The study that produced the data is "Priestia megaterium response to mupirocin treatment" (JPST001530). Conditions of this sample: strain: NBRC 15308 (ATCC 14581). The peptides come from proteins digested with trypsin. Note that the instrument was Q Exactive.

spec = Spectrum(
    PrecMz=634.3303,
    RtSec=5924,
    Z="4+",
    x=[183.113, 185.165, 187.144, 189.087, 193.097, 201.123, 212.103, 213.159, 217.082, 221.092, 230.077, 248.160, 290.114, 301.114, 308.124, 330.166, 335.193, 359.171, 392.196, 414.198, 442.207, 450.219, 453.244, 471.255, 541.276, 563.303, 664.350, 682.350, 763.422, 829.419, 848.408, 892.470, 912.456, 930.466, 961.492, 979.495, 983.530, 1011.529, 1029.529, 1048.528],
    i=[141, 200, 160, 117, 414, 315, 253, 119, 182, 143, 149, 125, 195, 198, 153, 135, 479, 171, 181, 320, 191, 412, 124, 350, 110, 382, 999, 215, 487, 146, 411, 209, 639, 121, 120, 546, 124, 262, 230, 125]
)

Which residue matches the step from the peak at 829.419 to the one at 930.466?
The distance between the peaks is 101.047, which fits the residue mass of threonine (T), 101.048.

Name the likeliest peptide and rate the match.
VGDKAPNFTVLANDLSEVTLDSTK (99%)

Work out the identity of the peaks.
[(664.350, "y6"), (912.456, "b9-H2O"), (979.495, "y9"), (763.422, "y7"), (335.193, "y3"), (450.219, "y4"), (563.303, "y5"), (471.255, "b5"), (414.198, "int LAND"), (201.123, "int TV"), (1011.529, "b10-H2O"), (212.103, "int PN"), (1029.529, "b10"), (682.350, "b7"), (892.470, "y8"), (185.165, "int VL-CO"), (301.114, "int AND"), (217.082, "int SE"), (359.171, "int PNF"), (230.077, "int ND"), (829.419, "b8"), (183.113, "int TV-H2O"), (330.166, "int LSE"), (248.160, "y2"), (453.244, "b5-H2O"), (930.466, "b9"), (213.159, "int VL"), (189.087, "int ST")]

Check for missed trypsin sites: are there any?
1 left uncut: after K4.

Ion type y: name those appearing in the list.
y2, y3, y4, y5, y6, y7, y8 and y9.

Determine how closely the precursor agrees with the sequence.
The computed m/z is 634.3301; the error is therefore +0.4 ppm.

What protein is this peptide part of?
Thiol peroxidase (tpx, A0A0B6AM22), residues 18 to 41.